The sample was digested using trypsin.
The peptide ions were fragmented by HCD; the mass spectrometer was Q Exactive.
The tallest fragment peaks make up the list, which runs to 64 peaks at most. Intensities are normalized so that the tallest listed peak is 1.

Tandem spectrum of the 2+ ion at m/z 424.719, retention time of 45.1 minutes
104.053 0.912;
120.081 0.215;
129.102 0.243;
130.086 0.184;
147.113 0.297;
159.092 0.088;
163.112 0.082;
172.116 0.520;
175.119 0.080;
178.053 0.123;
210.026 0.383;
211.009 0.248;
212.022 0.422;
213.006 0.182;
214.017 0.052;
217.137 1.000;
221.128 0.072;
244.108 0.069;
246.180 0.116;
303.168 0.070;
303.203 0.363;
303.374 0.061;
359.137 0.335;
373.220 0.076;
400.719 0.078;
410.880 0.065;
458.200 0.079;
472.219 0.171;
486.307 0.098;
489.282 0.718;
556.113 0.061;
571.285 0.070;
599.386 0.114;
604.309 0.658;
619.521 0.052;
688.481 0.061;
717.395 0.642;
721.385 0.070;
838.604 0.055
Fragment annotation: immonium M = 104.053; y1-H2O = 129.102; y1-NH3 = 130.086; y1 = 147.113; immonium W = 159.092; a2 = 217.137; internal WG = 244.108; y2 = 246.180; y3 = 303.203; internal DWG = 359.137; internal DWGV = 458.200; internal LDWG = 472.219; y4 = 489.282; y5 = 604.309; y6 = 717.395
Best hit: MLDWGVK
Conf.: very strong, 99%
Could also be: none in contention
Monoisotopic mass: 847.4262 Da | Share of listed intensity explained: 64% | Cleavages seen: 6 of 6